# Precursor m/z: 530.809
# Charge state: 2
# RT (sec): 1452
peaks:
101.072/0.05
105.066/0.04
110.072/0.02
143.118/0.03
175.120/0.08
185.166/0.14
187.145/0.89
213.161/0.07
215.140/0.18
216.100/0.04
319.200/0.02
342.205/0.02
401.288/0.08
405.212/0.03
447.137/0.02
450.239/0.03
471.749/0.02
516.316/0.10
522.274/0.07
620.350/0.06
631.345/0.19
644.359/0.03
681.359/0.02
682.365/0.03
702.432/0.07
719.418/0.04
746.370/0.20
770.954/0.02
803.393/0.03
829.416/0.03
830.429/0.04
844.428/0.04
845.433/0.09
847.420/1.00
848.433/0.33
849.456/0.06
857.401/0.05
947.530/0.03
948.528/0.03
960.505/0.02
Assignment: IVEVGIMATK [90%]
Chemical formula: C47H85N11O14S; Calculated monoisotopic mass: 1059.5998 Da; Explained intensity: 10%; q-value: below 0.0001; Taxon: Methanococcus maripaludis; Measured neutral mass: 1059.603 Da
Peak identities:
mz,ion
185.166,a2
213.161,b2
319.200,y3
342.205,b3
450.239,y4
620.350,y6
719.418,y7
947.530,y9
948.528,y9 M+1
Probable second peptide in the scan: TLTDDDILR/2 at m/z 531.28, with y1 175.120, b2 215.140, y3 401.288, y4 516.316, y5 631.345, y6 746.370, y7 847.420, y8 960.505

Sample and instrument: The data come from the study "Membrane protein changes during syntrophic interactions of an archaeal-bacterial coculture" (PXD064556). The study's record names Nitratidesulfovibrio vulgaris str. Hildenborough and Methanococcus maripaludis S2. Proteolytic enzyme: trypsin. The instrument in this experiment was Orbitrap Exploris 480; ions were fragmented by HCD.